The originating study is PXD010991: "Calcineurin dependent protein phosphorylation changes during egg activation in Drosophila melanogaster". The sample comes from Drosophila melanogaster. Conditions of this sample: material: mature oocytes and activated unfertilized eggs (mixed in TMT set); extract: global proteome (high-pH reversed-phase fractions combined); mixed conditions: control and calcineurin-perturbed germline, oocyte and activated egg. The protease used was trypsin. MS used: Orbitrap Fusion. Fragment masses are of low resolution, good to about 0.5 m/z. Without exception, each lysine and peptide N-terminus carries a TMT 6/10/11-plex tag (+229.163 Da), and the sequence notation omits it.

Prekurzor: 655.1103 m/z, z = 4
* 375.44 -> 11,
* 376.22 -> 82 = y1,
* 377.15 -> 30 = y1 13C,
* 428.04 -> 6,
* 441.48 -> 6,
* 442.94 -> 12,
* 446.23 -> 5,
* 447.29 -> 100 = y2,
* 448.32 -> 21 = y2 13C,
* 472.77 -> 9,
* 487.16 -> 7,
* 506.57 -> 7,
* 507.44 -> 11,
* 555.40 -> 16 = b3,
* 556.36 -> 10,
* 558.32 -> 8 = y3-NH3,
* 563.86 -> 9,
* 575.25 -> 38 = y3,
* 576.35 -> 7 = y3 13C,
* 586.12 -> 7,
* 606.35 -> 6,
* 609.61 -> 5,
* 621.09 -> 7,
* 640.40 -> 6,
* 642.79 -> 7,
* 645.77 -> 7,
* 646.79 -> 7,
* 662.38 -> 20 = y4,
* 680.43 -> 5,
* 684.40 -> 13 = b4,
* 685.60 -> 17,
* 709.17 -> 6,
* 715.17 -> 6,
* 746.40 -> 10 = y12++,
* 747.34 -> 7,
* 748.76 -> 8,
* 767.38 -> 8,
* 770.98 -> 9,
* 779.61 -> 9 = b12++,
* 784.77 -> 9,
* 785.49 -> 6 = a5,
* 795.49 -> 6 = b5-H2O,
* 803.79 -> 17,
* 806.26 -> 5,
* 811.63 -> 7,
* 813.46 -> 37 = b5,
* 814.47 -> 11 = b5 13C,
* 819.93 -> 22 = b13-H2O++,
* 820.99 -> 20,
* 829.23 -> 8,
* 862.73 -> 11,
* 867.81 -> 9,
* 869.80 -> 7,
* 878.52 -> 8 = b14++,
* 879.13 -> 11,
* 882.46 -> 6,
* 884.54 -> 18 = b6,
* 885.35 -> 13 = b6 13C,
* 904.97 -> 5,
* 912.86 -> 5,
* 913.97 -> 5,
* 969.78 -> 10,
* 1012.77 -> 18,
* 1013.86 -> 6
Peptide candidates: {"LIVEEAQNDDNSVVSLSQAK": "99%"}
Intensity explained: 56%; Bonds covered: 11 of 19; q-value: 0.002